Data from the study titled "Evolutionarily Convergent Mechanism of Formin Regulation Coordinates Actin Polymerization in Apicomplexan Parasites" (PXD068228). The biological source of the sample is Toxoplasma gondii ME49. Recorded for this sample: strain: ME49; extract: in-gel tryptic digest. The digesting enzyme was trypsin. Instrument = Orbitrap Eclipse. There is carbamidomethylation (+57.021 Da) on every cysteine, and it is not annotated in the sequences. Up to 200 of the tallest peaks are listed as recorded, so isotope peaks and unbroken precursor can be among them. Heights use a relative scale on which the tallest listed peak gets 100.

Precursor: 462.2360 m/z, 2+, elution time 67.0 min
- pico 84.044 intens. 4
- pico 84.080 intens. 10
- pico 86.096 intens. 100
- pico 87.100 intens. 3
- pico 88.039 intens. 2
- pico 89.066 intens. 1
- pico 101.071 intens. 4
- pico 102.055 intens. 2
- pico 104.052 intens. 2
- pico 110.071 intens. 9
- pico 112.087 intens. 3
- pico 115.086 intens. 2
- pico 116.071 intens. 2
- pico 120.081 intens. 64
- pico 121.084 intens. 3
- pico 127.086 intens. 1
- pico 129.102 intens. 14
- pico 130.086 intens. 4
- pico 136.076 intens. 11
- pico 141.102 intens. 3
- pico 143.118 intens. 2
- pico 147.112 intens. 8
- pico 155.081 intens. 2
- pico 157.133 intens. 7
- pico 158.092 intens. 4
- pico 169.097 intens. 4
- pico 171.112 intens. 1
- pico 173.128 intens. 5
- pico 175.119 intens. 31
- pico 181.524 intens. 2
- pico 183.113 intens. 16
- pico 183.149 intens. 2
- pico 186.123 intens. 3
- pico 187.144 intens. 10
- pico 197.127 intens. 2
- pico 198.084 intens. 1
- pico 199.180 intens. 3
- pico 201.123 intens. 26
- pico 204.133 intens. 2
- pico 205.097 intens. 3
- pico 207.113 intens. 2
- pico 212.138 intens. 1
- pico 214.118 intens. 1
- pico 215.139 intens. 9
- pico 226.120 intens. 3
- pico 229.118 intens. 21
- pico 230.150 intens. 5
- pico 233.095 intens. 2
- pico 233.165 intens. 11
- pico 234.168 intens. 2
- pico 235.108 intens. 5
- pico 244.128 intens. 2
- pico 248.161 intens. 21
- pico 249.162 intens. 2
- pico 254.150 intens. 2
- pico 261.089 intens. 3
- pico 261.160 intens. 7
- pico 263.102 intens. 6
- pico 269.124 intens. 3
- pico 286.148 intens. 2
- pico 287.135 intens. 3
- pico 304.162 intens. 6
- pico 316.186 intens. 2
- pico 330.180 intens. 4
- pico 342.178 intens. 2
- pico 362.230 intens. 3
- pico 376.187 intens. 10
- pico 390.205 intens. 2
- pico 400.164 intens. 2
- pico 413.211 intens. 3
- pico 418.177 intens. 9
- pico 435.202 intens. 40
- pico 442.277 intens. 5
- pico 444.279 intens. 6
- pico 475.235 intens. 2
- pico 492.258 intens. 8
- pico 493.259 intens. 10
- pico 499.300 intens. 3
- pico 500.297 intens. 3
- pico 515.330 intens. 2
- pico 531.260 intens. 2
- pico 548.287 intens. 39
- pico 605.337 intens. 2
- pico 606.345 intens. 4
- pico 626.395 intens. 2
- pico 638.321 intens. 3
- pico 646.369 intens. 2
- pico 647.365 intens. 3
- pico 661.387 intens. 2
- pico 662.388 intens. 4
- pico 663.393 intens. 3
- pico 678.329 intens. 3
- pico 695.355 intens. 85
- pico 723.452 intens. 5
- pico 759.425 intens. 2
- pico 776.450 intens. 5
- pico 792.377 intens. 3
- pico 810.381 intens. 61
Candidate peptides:
1. LDFLMER (prob. 0.99)
Modifications: none
Molecular formula: C41H66N10O12S
Matched intensity: 67%
Bond coverage: 6 of 6
Residues whose order the peaks leave open: none
Fragment annotation: 84.044 immonium E-18, 86.096 immonium L/I, 87.100 immonium L/I+i, 88.039 immonium D, 102.055 immonium E, 104.052 immonium M, 112.087 immonium R-17, 120.081 immonium F, 121.084 immonium F+i, 158.092 y(1)-17, 175.119 y(1), 201.123 a(2), 229.118 b(2), 233.095 internal-ME-28, 233.165 internal-FL-28, 234.168 internal-FL-28+i, 235.108 internal-DF-28, 261.089 internal-ME, 261.160 internal-FL, 263.102 internal-DF, 286.148 y(2)-18, 287.135 y(2)-17, 304.162 y(2), 376.187 b(3), 418.177 y(3)-17, 435.202 y(3), 531.260 y(4)-17, 548.287 y(4), 678.329 y(5)-17, 695.355 y(5), 792.377 y(6)-18, 810.381 y(6)